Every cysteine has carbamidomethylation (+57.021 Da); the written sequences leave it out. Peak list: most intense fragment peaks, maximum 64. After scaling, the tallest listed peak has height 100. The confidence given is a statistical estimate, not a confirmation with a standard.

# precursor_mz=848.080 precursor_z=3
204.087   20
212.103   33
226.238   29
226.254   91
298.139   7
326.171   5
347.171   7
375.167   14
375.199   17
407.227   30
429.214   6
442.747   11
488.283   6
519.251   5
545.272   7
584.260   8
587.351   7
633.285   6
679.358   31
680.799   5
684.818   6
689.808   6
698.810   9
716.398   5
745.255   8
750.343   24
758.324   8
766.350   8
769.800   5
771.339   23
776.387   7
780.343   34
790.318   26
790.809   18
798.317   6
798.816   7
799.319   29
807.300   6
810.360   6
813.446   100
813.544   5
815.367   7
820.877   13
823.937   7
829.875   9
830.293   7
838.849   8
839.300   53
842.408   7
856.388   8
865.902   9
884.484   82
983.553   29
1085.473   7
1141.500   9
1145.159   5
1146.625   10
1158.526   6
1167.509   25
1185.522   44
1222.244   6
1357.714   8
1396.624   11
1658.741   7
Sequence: EDGLLHTTCGTPNYVAPEVINNK
Confidence in the match: 90%
PTMs: only the fixed ones | Calculated monoisotopic mass: 2541.2170 Da | Explained intensity: 57% | Cleavages seen: 9 of 22
Peak assignments:
212.103	PN internal
298.139	APE internal
326.171	PEV internal
375.167	PNY internal
375.199	y3
407.227	y7^2
442.747	y8^2
488.283	y4
545.272	PNYVA internal
584.260	b11-H2O^2
587.351	y5
679.358	y12^2
689.808	b13-H2O^2
698.810	b13^2
716.398	y6
771.339	b14-H2O^2
780.343	b14^2
813.446	y7
820.877	b15-H2O^2
829.875	b15^2
842.408	precursor-NH3^3
856.388	b16-H2O^2
884.484	y8
983.553	y9
1146.625	y10
1167.509	b11-H2O
1185.522	b11
1357.714	y12
1396.624	b13
1658.741	b15

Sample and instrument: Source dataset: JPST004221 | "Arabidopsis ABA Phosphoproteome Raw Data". The sample comes from Arabidopsis thaliana. Experimental condition: strain: Col-0; genotype: wild type; material: root; treatment: abscisic acid (ABA); dose: 50 µM; time: 0 min; extract: phosphopeptide enrichment (HAMMOC). Proteins were cut into peptides with trypsin. Spectra from Q Exactive, fragmentation method HCD.